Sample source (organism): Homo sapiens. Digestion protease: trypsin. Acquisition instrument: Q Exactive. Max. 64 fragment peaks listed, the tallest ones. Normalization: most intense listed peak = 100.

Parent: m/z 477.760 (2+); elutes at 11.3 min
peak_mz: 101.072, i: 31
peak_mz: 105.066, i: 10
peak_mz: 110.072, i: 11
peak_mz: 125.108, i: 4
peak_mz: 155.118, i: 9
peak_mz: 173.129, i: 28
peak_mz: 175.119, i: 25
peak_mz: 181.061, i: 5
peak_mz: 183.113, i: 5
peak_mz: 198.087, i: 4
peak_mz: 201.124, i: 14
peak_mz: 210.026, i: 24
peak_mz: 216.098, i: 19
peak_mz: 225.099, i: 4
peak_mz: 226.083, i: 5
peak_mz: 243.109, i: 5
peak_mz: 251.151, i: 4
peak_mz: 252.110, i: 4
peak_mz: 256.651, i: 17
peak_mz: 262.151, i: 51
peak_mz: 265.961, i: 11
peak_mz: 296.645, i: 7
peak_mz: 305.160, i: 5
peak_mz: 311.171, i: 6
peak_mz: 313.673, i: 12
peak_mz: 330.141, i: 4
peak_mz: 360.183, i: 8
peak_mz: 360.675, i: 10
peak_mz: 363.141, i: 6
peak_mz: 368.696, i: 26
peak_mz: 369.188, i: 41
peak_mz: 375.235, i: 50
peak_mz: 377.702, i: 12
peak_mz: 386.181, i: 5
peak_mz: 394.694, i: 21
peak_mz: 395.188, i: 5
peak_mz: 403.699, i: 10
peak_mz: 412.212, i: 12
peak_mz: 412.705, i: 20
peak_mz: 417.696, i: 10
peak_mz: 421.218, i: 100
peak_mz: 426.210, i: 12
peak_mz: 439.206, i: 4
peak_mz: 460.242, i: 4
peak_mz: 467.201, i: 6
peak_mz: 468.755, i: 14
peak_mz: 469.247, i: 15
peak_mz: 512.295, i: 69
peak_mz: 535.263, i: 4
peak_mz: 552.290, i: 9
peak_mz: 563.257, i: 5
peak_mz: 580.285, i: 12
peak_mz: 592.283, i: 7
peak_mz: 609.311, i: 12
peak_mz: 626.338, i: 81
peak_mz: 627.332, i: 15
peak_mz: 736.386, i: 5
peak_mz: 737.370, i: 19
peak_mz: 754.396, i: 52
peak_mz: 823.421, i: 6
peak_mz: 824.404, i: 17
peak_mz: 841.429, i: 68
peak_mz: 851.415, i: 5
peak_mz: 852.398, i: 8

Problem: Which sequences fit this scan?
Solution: LSQNHISR
Assignment confidence: 0.99

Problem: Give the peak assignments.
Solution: 101.07 imm. Q, 110.07 imm. H, 173.13 a2, 175.12 y1, 183.11 b2-H2O, 198.09 SQ-H2O internal, 201.12 b2, 216.10 SQ internal, 243.11 QN internal, 251.15 HI internal, 252.11 NH internal, 256.65 y4++, 262.15 y2, 305.16 y5-NH3++, 311.17 b3-H2O, 313.67 y5++, 330.14 SQN internal, 368.70 y6-H2O++, 369.19 y6-NH3++, 375.24 y3, 377.70 y6++, 412.21 y7-H2O++, 412.71 y7-NH3++, 421.22 y7++, 467.20 SQNH internal, 468.76 prec-H2O++, 469.25 prec-NH3++, 512.30 y4, 552.29 a5, 563.26 b5-NH3, 580.29 b5, 609.31 y5-NH3, 626.34 y5, 736.39 y6-H2O, 737.37 y6-NH3, 754.40 y6, 823.42 y7-H2O, 824.40 y7-NH3, 841.43 y7

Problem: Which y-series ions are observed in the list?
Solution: y1, y2, y3, y4, y5, y6 and y7.